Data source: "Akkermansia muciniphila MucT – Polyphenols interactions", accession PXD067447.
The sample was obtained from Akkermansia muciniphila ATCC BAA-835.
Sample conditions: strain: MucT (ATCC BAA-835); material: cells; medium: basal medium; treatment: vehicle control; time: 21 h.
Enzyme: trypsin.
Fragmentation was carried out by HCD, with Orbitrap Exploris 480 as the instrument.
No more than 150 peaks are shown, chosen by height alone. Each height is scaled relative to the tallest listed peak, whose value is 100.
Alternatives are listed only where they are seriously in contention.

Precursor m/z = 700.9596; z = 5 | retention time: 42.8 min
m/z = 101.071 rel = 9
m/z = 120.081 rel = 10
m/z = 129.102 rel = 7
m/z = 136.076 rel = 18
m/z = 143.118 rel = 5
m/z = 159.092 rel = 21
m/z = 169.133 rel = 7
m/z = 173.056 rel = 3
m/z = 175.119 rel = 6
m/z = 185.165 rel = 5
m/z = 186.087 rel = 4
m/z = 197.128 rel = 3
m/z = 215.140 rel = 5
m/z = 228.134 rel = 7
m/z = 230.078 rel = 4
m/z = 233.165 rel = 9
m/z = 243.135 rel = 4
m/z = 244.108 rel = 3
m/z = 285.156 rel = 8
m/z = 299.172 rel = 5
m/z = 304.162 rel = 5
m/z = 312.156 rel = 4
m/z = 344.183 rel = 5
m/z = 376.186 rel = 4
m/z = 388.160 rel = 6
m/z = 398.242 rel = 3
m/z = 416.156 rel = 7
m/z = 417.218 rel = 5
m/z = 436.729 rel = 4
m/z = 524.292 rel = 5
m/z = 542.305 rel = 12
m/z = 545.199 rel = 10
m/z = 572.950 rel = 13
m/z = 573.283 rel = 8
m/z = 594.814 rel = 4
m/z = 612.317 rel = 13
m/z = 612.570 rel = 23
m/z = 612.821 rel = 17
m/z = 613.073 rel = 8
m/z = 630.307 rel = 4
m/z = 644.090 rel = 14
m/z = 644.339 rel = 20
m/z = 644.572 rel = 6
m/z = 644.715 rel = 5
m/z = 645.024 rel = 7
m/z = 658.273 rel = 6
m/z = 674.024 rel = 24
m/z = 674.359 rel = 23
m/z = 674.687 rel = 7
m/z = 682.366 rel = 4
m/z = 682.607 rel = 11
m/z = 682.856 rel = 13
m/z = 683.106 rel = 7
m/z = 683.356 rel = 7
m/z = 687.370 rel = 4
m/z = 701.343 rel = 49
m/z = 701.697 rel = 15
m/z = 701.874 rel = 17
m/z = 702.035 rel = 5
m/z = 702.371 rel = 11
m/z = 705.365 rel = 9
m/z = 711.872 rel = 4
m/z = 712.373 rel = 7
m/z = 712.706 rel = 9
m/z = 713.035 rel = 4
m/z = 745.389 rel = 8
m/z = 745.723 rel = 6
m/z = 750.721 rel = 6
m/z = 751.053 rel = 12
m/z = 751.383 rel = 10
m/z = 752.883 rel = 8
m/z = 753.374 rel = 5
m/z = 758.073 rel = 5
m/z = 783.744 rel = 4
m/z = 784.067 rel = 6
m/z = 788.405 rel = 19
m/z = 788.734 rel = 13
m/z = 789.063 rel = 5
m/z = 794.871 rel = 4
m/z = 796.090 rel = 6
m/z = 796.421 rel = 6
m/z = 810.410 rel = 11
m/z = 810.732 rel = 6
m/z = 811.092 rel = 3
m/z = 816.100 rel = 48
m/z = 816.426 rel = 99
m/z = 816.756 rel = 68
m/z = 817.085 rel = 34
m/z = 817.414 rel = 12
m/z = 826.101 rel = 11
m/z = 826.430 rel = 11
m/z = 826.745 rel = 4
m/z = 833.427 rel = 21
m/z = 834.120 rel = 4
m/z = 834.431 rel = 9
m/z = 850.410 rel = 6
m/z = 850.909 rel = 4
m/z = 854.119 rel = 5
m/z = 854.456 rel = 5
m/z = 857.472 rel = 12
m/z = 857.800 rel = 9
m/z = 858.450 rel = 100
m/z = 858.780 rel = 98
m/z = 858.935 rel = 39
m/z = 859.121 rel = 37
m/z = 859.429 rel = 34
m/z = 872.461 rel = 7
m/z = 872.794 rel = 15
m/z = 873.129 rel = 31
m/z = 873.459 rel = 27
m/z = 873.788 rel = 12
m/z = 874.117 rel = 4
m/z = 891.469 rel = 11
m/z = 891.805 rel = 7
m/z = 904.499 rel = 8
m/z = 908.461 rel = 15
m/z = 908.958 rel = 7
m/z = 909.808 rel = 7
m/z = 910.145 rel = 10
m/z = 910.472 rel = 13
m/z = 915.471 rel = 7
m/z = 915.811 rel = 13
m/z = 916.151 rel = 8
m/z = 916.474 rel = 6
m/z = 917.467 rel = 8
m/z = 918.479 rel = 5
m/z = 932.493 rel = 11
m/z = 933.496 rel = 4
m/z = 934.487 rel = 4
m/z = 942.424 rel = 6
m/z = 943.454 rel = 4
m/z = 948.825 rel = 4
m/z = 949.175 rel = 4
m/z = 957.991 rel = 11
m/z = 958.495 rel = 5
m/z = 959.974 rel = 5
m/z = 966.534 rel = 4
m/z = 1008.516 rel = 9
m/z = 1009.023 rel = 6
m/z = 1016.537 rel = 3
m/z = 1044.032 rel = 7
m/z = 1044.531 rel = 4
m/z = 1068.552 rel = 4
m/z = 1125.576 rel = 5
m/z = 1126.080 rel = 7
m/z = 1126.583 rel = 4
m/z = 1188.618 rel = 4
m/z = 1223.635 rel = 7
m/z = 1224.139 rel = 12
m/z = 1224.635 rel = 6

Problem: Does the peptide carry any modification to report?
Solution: Negative.

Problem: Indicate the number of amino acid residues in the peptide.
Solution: The peptide is 31 residues long.

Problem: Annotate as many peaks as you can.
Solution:
175.119,y1
304.162,y2
917.467,y7
1016.537,y8
1188.618,y10
594.814,y10++
712.373,y18+++
1125.576,y19++
750.721,y19+++
783.744,y20+++
1223.635,y21++
816.100,y21+++
872.794,y23+++
173.056,b2
230.078,b3
416.156,b4
545.199,b5
658.273,b6
942.424,b9
388.160,a4
101.071,imm. Q
120.081,imm. F
159.092,imm. W
712.706,y18+++ isotope
713.035,y18+++ 2nd isotope
751.053,y19+++ isotope
751.383,y19+++ 2nd isotope
873.129,y23+++ isotope
873.459,y23+++ 2nd isotope
873.788,y23+++ 3rd isotope
1126.080,y19++ isotope
1126.583,y19++ 2nd isotope
1224.139,y21++ isotope
1224.635,y21++ 2nd isotope

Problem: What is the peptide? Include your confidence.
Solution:
  DGGWEIVQGLPVDAFSREKIDATVNELKEER (99%)
Another precursor seems to contribute: RVGGATYQVPLEVDPARSESLAMRWIVNYAR (5+, m/z 701.77): b6 542.305, b7 705.365, b8 833.427, b9 932.493